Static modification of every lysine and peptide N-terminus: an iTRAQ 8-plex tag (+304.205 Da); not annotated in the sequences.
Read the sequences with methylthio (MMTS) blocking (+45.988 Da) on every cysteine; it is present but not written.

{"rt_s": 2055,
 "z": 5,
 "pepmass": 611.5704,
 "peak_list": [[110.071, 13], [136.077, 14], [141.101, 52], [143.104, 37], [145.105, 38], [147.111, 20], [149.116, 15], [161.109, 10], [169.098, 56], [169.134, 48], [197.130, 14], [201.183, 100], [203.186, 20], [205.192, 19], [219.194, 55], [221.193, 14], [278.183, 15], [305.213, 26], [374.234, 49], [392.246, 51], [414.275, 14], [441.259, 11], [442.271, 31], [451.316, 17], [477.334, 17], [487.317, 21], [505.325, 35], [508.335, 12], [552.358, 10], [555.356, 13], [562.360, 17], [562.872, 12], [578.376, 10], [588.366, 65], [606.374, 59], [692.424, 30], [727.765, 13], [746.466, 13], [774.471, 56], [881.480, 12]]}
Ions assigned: 451.316 = y1, 508.335 = y2, 692.424 = y4, 562.872 = y5++, 727.765 = y12+++, 392.246 = b1, 505.325 = b2, 606.374 = b3, 774.471 = b5, 487.317 = b2-H2O, 588.366 = b3-H2O, 477.334 = a2, 578.376 = a3, 746.466 = a5, 305.213 = tag ion
Top hit: SLTPAVPVESKPDKPSGK [99%]
Modifications: only the fixed ones
Molecular formula: C109[13C]28H233N33[15N]4O39
Calculated monoisotopic mass: 3052.8207 Da
Error: -1.7 ppm
Bonds covered: 9 of 17
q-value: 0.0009
Protein match: Calpastatin (CAST, P20810)
Precursor neutral mass: 3052.816 Da
Residues whose order the peaks leave open: P4-A5, P7-D13, P15-S16

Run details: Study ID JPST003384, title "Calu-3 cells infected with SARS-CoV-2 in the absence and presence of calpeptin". Biological source: Homo sapiens. The sample: strain: Calu-3; material: cells. The protease here was trypsin. Instrument: TripleTOF 5600.